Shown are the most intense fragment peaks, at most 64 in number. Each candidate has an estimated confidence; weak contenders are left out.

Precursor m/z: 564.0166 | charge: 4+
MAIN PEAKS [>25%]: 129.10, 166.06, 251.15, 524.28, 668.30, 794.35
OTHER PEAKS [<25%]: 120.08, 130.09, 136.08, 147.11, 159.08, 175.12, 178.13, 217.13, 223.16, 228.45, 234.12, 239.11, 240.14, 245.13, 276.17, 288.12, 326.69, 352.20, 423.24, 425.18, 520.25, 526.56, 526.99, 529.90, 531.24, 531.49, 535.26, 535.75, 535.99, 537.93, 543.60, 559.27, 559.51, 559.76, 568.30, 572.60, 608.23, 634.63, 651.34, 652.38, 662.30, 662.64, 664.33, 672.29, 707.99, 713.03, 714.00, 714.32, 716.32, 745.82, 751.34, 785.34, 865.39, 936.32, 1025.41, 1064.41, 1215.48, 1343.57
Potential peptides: {"IHTGEKPYACTACCKTFSHR": "very likely, 90%"}
PTMs: none; Molecular formula: C96H149N29O28S3; Error: +3.7 ppm; Cleavages seen: 7 of 19; Organism: Homo sapiens; Observed mass: 2252.037 Da; Order not shown by the fragments: G4-E5, Y8-H19
Explained peaks:
| m/z | ion |
|---|---|
| 120.08 | F immonium |
| 136.08 | Y immonium |
| 175.12 | y1 |
| 223.16 | a2 |
| 251.15 | b2 |
| 288.12 | int. TGE |
| 352.20 | b3 |
| 425.18 | int. HTGE |
| 520.25 | b5-H2O |
| 529.90 | y14 3+ |
| 535.75 | y19 4+ |
| 535.99 | y19 4+ isotope |
| 559.51 | p-H2O 4+ |
| 559.76 | p-NH3 4+ |
| 572.60 | y15 3+ |
| 634.63 | y17 3+ |
| 668.30 | y18 3+ |
| 714.00 | y19 3+ |
| 745.82 | y13 2+ |
| 785.34 | y14-H2O 2+ |
| 794.35 | y14 2+ |

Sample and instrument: organism=Homo sapiens. Experimental condition: strain: HEK-293T; material: nuclear extract; extract: mNeonGreen-Trap immunoprecipitation. Peptides were generated by digestion with trypsin. These are HCD spectra acquired on Orbitrap Exploris 480.